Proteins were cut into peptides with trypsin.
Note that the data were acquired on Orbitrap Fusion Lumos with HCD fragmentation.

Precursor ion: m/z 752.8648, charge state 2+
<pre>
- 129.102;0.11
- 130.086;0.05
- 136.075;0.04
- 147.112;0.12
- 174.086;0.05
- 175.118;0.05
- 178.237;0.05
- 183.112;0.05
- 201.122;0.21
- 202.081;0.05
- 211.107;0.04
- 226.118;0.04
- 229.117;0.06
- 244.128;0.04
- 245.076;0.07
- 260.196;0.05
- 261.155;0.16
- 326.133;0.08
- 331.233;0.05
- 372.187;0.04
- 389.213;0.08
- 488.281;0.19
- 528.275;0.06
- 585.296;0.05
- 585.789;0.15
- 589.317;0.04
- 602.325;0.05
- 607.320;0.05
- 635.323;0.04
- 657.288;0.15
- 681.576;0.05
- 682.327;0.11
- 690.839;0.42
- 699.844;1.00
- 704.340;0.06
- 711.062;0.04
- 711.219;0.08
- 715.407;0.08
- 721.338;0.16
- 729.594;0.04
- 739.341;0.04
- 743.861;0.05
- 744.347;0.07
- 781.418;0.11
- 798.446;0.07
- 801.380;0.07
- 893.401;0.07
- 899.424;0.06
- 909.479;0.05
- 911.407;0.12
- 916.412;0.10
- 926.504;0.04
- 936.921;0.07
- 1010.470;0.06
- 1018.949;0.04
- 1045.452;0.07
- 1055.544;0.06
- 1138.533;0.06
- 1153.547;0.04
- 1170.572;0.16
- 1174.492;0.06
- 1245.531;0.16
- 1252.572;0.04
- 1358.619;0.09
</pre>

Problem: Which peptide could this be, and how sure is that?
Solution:
#1 RTQSVNDDEEALK (prob. 99%)

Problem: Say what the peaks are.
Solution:
1245.531,b11
147.112,y1
129.102,y1-H2O
916.412,b8
1358.619,b12
801.380,b7
1045.452,b9
744.347,precursor-NH3++
1174.492,b10
704.340,y6
743.861,precursor-H2O++
260.196,y2
130.086,y1-NH3
331.233,y3
589.317,y5